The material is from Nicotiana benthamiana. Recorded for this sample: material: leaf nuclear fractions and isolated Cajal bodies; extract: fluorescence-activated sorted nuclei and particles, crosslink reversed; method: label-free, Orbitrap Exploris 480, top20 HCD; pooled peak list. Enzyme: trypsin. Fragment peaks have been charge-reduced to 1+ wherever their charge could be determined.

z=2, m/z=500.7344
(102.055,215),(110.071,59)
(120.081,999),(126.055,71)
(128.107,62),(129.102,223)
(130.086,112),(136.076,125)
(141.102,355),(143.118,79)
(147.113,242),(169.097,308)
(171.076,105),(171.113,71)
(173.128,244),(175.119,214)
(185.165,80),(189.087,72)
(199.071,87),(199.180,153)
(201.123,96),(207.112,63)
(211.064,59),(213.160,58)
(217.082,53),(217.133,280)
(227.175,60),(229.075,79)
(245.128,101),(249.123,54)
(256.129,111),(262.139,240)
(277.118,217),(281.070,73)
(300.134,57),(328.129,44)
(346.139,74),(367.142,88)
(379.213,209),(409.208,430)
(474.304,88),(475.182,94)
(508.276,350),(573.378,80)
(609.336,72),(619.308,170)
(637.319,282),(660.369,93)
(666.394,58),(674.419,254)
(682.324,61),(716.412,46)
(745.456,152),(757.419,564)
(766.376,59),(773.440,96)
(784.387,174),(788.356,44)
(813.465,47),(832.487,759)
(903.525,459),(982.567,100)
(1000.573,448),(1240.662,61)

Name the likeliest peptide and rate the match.
ESFEVFDK (secure, 99%)

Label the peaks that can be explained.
{"a1": 102.055, "imm F": 120.081, "y1-H2O": 129.102, "y1-NH3": 130.086, "y1": 147.113, "a2": 189.087, "b2-H2O": 199.071, "b2": 217.082, "y2": 262.139, "b3-H2O": 346.139, "y3": 409.208, "b4-H2O": 475.182, "y4": 508.276, "y5-H2O": 619.308, "y5": 637.319, "y6-H2O": 766.376, "y6": 784.387}

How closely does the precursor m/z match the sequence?
The m/z calculates to 500.7347, so the error is -0.7 ppm.

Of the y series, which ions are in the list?
y1, y2, y3, y4, y5 and y6.

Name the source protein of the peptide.
Glycerol-3-phosphate 2-O-acyltransferase 4-like (LOC104243693, A0A1U7YDB2, Nicotiana sylvestris), residues 115 to 122 (not unique: other genes encoding it, 2).

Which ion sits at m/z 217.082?
Peak at m/z 217.082, assigned b2: the first 2 residues (ES), charge 1+.